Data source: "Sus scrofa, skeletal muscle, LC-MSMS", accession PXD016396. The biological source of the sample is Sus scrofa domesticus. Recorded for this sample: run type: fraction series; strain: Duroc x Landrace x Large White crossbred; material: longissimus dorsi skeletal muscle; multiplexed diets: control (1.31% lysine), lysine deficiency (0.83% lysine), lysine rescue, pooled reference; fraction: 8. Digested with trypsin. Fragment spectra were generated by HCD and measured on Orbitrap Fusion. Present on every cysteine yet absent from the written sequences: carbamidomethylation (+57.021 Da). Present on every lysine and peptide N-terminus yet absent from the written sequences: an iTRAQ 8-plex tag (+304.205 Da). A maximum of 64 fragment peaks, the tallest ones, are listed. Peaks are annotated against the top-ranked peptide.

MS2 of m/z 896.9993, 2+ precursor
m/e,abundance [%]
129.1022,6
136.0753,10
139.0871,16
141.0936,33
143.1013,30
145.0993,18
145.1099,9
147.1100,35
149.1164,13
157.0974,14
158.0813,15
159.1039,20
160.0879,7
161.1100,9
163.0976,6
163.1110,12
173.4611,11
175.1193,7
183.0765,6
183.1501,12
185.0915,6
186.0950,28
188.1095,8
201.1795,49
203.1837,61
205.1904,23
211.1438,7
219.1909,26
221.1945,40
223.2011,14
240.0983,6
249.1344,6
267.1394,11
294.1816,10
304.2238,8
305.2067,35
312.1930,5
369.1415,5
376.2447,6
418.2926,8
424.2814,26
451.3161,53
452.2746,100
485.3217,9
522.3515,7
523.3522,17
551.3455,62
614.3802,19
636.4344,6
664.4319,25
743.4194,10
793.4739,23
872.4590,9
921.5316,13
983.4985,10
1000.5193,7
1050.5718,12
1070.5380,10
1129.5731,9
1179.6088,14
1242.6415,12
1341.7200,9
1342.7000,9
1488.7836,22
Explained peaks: 451.3161 (y1 +K); 614.3802 (y2 +Y); 743.4194 (y3 +E); 872.4590 (y4 +E); 1000.5193 (y5 +Q); 1129.5731 (y6 +E); 1242.6415 (y7 +L); 1341.7200 (y8 +V); 452.2746 (b1 +F); 551.3455 (b2 +V); 664.4319 (b3 +L); 793.4739 (b4 +E); 921.5316 (b5 +Q); 1050.5718 (b6 +E); 1179.6088 (b7 +E); 1342.7000 (b8 +Y); 983.4985 (y5-NH3); 424.2814 (a1); 523.3522 (a2); 636.4344 (a3); 136.0753 (Y immonium)
Leading candidate: FVLEQEEYK
Estimated confidence: high, 99%
Elemental formula: C69[13C]14H129N17[15N]2O24 | Theoretical neutral mass: 1791.9868 Da | Bonds covered: 8 of 8